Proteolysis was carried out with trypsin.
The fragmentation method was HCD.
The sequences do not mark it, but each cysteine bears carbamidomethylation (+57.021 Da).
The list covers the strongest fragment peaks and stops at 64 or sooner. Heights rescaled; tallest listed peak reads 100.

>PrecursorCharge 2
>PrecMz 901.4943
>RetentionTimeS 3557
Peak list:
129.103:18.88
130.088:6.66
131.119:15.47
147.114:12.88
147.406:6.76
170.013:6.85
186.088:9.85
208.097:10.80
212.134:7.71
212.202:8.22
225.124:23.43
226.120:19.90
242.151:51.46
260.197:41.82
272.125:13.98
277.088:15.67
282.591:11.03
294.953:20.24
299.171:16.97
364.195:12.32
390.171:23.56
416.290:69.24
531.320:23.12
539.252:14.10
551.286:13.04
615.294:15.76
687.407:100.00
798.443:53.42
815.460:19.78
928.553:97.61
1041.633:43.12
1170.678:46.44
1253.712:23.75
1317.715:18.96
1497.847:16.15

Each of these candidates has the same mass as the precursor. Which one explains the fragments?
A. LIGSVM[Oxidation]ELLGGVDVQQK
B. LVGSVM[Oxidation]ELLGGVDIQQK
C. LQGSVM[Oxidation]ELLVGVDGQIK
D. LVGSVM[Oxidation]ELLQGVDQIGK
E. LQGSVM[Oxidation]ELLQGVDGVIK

It's E: LQGSVM[Oxidation]ELLQGVDGVIK. Matched b and y ions: 1 for A, 1 for B, 9 for C, 1 for D and 12 for E.

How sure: confident
Matched peaks: [(129.103, "y1-H2O"), (130.088, "y1-NH3"), (147.114, "y1"), (186.088, "int(QG)"), (225.124, "b2-NH3"), (242.151, "b2"), (260.197, "y2"), (272.125, "int(GVD)"), (277.088, "int(M[Oxidation]E)"), (299.171, "b3"), (390.171, "int(M[Oxidation]EL)"), (416.290, "y4"), (531.320, "y5"), (687.407, "y7"), (798.443, "y8-NH3"), (815.460, "y8"), (928.553, "y9"), (1041.633, "y10"), (1170.678, "y11"), (1253.712, "y12-CH4SO"), (1317.715, "y12")]